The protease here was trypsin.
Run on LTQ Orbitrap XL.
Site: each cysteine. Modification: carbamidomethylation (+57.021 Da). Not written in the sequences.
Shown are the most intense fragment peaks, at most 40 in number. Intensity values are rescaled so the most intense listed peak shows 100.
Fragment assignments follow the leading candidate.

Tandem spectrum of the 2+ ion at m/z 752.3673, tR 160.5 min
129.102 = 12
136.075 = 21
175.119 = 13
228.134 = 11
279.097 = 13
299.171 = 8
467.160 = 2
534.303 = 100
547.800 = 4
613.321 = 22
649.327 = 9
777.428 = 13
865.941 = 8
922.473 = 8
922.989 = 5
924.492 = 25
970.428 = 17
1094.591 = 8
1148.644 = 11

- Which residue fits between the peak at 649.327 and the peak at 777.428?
  A difference of 128.101 is observed; it matches lysine (K), residue mass 128.095.

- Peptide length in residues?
  Residues: 12.

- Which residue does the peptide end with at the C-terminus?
  Arginine (R).

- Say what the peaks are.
  534.303 y4
924.492 y7
613.321 y10^2
136.075 Y immonium
970.428 b8
175.119 y1
777.428 y6
279.097 b2
649.327 y5
1094.591 y9
547.800 y9^2
467.160 b4

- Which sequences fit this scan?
  YDMGLFKDPYVR
Assignment confidence: 99%

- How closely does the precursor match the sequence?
  Error -1.8 ppm vs. calculated m/z 752.3687.